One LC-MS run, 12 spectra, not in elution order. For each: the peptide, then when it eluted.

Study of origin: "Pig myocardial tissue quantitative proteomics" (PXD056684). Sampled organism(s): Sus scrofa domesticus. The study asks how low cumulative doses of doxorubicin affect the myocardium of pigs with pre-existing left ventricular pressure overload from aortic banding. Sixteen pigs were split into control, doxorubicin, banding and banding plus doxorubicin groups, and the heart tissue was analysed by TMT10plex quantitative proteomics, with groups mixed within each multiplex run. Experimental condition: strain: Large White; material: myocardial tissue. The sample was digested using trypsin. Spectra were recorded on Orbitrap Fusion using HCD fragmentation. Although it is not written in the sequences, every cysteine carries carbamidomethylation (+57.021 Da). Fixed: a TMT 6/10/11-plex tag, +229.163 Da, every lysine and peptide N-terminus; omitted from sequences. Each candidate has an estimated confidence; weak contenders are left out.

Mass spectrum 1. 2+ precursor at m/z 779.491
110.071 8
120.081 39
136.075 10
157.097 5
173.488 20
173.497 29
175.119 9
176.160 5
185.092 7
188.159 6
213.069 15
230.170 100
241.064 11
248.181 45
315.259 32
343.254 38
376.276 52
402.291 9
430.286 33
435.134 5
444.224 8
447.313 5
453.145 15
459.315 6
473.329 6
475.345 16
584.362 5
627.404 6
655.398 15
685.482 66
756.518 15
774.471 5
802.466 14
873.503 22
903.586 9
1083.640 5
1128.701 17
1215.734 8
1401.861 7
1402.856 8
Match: ISPGAFAPLVK - confident, 99%
Peak annotations:
cleaved tag: 230.170
y4: 685.482
y1: 376.276
imm. F: 120.081
b1: 343.254
b2: 430.286
a1: 315.259
b7: 873.503
y9: 1128.701
y2: 475.345
b5: 655.398
y5: 756.518
b6: 802.466
a2: 402.291
y6: 903.586
y10: 1215.734
PGAFA internal: 444.224
SP internal: 185.092
a5: 627.404
SP-28 internal: 157.097
a6: 774.471
b4: 584.362
b9: 1083.640
Recorded at 167.3 min

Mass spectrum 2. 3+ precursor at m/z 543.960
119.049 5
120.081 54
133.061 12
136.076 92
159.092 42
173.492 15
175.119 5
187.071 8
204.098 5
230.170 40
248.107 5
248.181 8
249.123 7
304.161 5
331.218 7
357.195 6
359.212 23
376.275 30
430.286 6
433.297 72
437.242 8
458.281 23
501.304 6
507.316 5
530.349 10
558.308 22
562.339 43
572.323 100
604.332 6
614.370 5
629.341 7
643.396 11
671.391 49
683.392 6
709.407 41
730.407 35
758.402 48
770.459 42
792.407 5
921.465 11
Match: EVNWYFEGK - confident, 99%
Peak annotations:
b3: 572.323
imm. Y: 136.076
y2: 433.297
imm. F: 120.081
b4: 758.402
y3: 562.339
imm. W: 159.092
y4: 709.407
cleaved tag: 230.170
a4: 730.407
y1: 376.275
b2: 458.281
b1: 359.212
b5: 921.465
EG internal: 187.071
a1: 331.218
a2: 430.286
Recorded at 134.3 min

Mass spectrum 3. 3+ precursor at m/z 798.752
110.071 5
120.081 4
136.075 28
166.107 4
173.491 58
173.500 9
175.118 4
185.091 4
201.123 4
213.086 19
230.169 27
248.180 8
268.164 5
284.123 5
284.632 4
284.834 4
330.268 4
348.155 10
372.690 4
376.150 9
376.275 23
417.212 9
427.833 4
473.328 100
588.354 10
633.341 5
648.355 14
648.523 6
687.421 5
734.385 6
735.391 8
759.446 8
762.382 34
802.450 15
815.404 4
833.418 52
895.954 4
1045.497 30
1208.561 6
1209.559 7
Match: NTSTEAPDYLATVDVDPK - confident, 99%
Peak annotations:
y2: 473.328
b6: 833.418
b5: 762.382
b8: 1045.497
imm. Y: 136.075
cleaved tag: 230.169
y1: 376.275
PD internal: 213.086
y5: 802.450
y3: 588.354
PDY internal: 376.150
b9 iso1: 1209.559
a5: 734.385
b9: 1208.561
APD internal: 284.123
y4: 687.421
b4: 633.341
b6-18: 815.404
TV internal: 201.123
PD-28 internal: 185.091
Recorded at 138.6 min

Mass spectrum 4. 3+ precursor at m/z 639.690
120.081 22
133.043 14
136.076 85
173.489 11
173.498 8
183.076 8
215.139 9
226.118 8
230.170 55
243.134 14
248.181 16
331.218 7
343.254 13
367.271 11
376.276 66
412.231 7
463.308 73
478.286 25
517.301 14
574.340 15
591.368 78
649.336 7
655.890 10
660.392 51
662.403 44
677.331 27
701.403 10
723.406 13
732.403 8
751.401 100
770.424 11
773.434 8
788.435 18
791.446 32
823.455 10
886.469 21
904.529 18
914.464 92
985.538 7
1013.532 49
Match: TFLCYVIEAQSK - confident, 99%
Peak annotations:
b4: 751.401
b5: 914.464
imm. Y: 136.076
b3: 591.368
y2: 463.308
y1: 376.276
cleaved tag: 230.170
b6: 1013.532
y4: 662.403
y5: 791.446
b2: 478.286
imm. F: 120.081
a5: 886.469
y6: 904.529
y3-17: 574.340
imm. C(cam): 133.043
IE internal: 243.134
a4: 723.406
IE-28 internal: 215.139
y5-18: 773.434
b1: 331.218
a6: 985.538
Recorded at 196.4 min

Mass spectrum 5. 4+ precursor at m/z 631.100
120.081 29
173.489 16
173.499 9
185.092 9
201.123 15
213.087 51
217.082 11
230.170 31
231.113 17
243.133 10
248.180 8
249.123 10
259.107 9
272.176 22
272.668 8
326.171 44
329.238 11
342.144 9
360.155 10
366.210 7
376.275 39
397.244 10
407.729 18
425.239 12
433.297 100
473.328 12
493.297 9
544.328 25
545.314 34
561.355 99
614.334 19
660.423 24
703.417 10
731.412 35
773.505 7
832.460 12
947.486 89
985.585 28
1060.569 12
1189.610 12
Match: VTDSVTDLEFTVPDLVQGK - confident, 99%
Peak annotations:
y2: 433.297
y3: 561.355
b7: 947.486
PD internal: 213.087
PDL internal: 326.171
y1: 376.275
b5: 731.412
b3: 545.314
cleaved tag: 230.170
imm. F: 120.081
y7: 985.585
y3-17: 544.328
y4: 660.423
b4-18: 614.334
FT-18 internal: 231.113
VT internal: 201.123
b6: 832.460
b8: 1060.569
VPDL internal: 425.239
b9: 1189.610
b1: 329.238
TD internal: 217.082
FT internal: 249.123
a5: 703.417
LE internal: 243.133
PD-28 internal: 185.092
y7^2: 493.297
y3-17^2: 272.668
y5: 773.505
Recorded at 250.0 min

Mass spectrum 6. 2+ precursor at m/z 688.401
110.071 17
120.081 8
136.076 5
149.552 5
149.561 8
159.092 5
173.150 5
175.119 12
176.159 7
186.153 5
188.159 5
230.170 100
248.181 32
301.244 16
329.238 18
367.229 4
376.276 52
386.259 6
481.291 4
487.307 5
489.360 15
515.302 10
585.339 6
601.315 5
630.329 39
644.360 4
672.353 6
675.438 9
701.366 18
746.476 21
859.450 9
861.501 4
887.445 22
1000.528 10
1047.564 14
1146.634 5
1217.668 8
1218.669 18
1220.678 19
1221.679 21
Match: VGEDAWIK - confident, 99%
Peak annotations:
cleaved tag: 230.170
y1: 376.276
b4: 630.329
b6: 887.445
y4: 746.476
b1: 329.238
b5: 701.366
a1: 301.244
y2: 489.360
y7: 1047.564
b7: 1000.528
b3: 515.302
a6: 859.450
y3: 675.438
b2: 386.259
imm. W: 159.092
a3: 487.307
y5: 861.501
Recorded at 98.9 min

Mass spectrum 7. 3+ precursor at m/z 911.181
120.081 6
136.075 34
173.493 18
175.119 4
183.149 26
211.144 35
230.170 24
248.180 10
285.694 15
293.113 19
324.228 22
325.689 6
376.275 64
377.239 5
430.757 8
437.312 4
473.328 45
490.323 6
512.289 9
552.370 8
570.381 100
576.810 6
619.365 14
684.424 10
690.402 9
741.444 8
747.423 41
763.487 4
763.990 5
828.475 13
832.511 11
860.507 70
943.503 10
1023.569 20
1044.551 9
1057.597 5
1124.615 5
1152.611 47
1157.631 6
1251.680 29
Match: FLEAGIYEVPIIITDSGNPPK - confident, 99%
Peak annotations:
y3: 570.381
b6: 860.507
y1: 376.275
b8: 1152.611
y2: 473.328
b5: 747.423
PI internal: 211.144
imm. Y: 136.075
b9: 1251.680
PI-28 internal: 183.149
cleaved tag: 230.170
PII internal: 324.228
b7: 1023.569
YE internal: 293.113
y3^2: 285.694
b3: 619.365
y6: 828.475
a6: 832.511
y4: 684.424
y7: 943.503
y8: 1044.551
b4: 690.402
y5: 741.444
y3-18: 552.370
imm. F: 120.081
b2: 490.323
y9: 1157.631
b1: 377.239
a8: 1124.615
PIII internal: 437.312
Recorded at 279.7 min

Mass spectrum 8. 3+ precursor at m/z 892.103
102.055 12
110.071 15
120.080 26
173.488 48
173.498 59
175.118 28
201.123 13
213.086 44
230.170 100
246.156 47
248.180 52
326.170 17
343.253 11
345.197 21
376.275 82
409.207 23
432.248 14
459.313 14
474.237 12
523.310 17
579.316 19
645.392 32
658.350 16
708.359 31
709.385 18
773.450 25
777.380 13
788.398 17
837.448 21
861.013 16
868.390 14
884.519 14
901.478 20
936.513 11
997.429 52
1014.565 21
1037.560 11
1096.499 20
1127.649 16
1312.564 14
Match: AMFECEVSEPDITVQWM[+15.9949]K - confident, 99%
Peak annotations:
cleaved tag: 230.170
y1: 376.275
b6: 997.429
y3-64: 645.392
b4: 708.359
imm. F: 120.080
y4-64: 773.450
y4: 837.448
b7: 1096.499
b3: 579.316
y3: 709.385
PDI internal: 326.170
y2: 523.310
b5: 868.390
b9: 1312.564
y2-64: 459.313
b2: 432.248
imm. E: 102.055
y6: 1037.560
y5: 936.513
Recorded at 201.4 min

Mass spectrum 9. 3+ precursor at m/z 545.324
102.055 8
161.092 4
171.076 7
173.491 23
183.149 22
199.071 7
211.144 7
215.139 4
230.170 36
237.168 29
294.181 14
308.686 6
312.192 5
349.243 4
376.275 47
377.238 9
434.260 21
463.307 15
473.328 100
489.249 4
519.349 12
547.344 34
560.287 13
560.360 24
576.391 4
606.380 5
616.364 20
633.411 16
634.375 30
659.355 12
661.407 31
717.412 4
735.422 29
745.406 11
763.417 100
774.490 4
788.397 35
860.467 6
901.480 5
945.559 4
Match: FGISEPLTSPK - confident, 99%
Peak annotations:
b5: 763.417
y2: 473.328
y1: 376.275
cleaved tag: 230.170
b3: 547.344
y4: 661.407
b4: 634.375
a5: 735.422
y2^2: 237.168
y3: 560.360
PL-28 internal: 183.149
b2: 434.260
b4-18: 616.364
PLT-18 internal: 294.181
a3: 519.349
b5-18: 745.406
b1: 377.238
imm. E: 102.055
PL internal: 211.144
b6: 860.467
a4: 606.380
PLT internal: 312.192
LT internal: 215.139
a1: 349.243
y5: 774.490
Probable co-eluting peptide: DGSAVEIVGLSK [z=3] - y2 463.307, b3 489.249, b4 560.287, y3 576.391, y4 633.411, b5 659.355, b6 788.397, b7 901.480
Recorded at 125.2 min

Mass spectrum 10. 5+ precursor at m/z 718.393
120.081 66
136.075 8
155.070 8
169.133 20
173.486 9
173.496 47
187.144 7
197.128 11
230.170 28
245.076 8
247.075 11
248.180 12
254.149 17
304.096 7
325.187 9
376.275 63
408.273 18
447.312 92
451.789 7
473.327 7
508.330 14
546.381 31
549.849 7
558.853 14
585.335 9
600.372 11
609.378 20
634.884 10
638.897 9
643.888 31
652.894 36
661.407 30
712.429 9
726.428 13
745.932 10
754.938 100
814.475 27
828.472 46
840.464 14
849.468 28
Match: KLDSLTTSFGFPVGAATLMDEVGMDVAK - confident, 99%
Peak annotations:
b10^2: 754.938
y2: 447.312
imm. F: 120.081
y1: 376.275
b11^2: 828.472
b8^2: 652.894
b8-18^2: 643.888
y3: 546.381
y4: 661.407
cleaved tag: 230.170
y6: 849.468
b7^2: 609.378
PV-28 internal: 169.133
b3^2: 408.273
PVG internal: 254.149
b6^2: 558.853
b5^2: 508.330
b9^2: 726.428
b7-18^2: 600.372
PV internal: 197.128
MD internal: 247.075
b10-18^2: 745.932
PVGA internal: 325.187
DE internal: 245.076
b6-18^2: 549.849
b4^2: 451.789
GMD internal: 304.096
Recorded at 301.3 min

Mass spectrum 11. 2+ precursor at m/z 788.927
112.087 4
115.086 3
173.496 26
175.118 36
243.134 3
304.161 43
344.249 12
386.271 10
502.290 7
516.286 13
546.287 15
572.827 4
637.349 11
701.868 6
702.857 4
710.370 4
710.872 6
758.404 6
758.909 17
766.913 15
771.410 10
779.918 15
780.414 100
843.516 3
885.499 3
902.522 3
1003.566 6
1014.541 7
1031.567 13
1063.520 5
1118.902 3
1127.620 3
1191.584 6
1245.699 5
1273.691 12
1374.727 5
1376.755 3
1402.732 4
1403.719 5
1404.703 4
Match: RQTSTVELEER - confident, 99%
Peak annotations:
parent-17^2: 780.414
y2: 304.161
y1: 175.118
y4: 546.287
parent-18^2: 779.918
b7: 1031.567
b7^2: 516.286
b9: 1273.691
b9^2: 637.349
b1: 386.271
b7-17: 1014.541
y10: 1191.584
a7: 1003.566
b10^2: 701.868
a9: 1245.699
y9: 1063.520
b8^2: 572.827
b10: 1402.732
imm. R-17: 112.087
b8-17: 1127.620
EL internal: 243.134
b6-17: 885.499
b6: 902.522
Recorded at 18.2 min

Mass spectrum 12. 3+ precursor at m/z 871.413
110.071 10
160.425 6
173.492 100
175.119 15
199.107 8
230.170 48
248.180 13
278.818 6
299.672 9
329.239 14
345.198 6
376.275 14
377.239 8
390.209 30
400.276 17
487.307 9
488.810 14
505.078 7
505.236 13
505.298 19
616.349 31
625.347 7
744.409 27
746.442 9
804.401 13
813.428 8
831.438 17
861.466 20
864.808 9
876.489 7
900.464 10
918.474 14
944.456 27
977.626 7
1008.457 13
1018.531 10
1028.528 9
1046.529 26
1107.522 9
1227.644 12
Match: VASEQSSQPTCTVGM[+15.9949]WIDAGSR - confident, 99%
Peak annotations:
cleaved tag: 230.170
b4: 616.349
y4: 390.209
y9-64: 944.456
b5: 744.409
b8: 1046.529
b2: 400.276
b6: 831.438
y1: 175.119
b1: 329.239
b7: 918.474
y7: 804.401
y5: 505.236
y9: 1008.457
b7-18: 900.464
a8: 1018.531
y10: 1107.522
b3: 487.307
b8-18: 1028.528
b6-18: 813.428
PT internal: 199.107
Recorded at 119.8 min